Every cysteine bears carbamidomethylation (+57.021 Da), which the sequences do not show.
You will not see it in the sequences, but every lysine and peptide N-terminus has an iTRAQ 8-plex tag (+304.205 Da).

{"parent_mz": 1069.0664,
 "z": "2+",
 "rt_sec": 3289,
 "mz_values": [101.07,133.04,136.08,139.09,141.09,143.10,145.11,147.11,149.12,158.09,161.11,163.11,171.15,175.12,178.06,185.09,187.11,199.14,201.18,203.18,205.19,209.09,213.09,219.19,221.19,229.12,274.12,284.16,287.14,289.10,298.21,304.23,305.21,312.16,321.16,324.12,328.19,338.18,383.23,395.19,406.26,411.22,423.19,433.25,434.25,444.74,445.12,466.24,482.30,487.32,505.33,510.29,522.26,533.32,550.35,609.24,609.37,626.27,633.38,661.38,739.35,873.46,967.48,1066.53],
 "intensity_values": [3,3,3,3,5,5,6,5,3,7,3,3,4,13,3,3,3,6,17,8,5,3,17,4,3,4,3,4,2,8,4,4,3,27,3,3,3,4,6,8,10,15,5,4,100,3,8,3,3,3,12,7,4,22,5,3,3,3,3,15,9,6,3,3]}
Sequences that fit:
- EVQPDVVVVELCQYR	0.99
PTMs: only the fixed ones; Chemical formula: C87[13C]7H153N24[15N]O29S; Error: -0.4 ppm; Intensity explained: 69%; Bond coverage: 10 of 14; Observed mass: 2136.118 Da; Stretches of unproven order: P4-D5, V8-E10
Fragment ions:
  101.07 Imm-Q
  133.04 Imm-C(cam)
  136.08 Imm-Y
  158.09 y1-NH3
  171.15 int(VV-CO)
  175.12 y1
  185.09 int(PD-CO)
  199.14 int(VV)
  213.09 int(PD)
  229.12 int(VE)
  274.12 int(LC)
  289.10 int(CQ)
  298.21 int(VVV)
  305.21 intact tag
  312.16 int(PDV)
  321.16 y2-NH3
  328.19 int(VVE)
  338.18 y2
  406.26 a1
  411.22 int(PDVV)
  434.25 b1
  466.24 y3
  505.33 a2
  510.29 int(PDVVV)
  533.32 b2
  609.24 y4-NH3
  609.37 int(PDVVVV)
  626.27 y4
  633.38 a3
  661.38 b3
  739.35 y5
  873.46 b5
  1066.53 y8

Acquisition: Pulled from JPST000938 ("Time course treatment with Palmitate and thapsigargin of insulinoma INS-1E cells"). Sample organism: Rattus rattus. Sample details: material: INS-1E insulinoma cells; strain: INS-1E. Peptides were generated by digestion with trypsin. Spectra were recorded on LTQ Orbitrap Velos using HCD fragmentation.